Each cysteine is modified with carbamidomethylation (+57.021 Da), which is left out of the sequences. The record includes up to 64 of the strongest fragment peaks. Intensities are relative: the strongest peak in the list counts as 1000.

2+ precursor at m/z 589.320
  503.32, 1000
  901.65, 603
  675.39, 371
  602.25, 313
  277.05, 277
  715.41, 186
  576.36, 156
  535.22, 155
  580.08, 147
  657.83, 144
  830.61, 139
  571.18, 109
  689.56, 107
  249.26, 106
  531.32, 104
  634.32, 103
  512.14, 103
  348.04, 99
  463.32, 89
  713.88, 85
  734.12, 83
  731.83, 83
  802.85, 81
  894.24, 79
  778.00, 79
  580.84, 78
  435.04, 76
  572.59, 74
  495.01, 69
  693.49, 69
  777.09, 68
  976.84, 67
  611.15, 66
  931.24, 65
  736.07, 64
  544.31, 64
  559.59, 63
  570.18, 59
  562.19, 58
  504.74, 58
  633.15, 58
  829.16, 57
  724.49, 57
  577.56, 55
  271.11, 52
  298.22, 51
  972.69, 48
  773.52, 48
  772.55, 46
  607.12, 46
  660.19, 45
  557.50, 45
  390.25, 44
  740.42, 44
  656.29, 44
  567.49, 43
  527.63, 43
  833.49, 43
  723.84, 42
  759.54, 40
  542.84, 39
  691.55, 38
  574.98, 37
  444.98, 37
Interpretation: YLADLVPMQK
Match probability: 0.99
Could also be: none
Mods: none
Theoretical neutral mass: 1176.6213 Da
Backbone bonds with an ion: 6 of 9
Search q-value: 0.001
Observed mass: 1176.625 Da
Peptide ends: one end was not made by the enzyme
Fragment ions: 249.26 is a2 | 277.05 is b2 | 348.04 is b3 | 463.32 is b4 | 503.32 is y4 | 576.36 is b5 | 602.25 is y5 | 675.39 is b6 | 715.41 is y6 | 772.55 is b7 | 830.61 is y7 | 901.65 is y8

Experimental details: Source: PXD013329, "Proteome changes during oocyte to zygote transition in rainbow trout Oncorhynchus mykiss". The sample originates from Oncorhynchus mykiss. Conditions of this sample: material: egg; extract: 1% SDS lysate, in-gel trypsin digest. enzyme=trypsin. Fragmentation: CID; instrument: LTQ Orbitrap Elite. Fragments were measured at unit resolution, so match them within 0.5 m/z.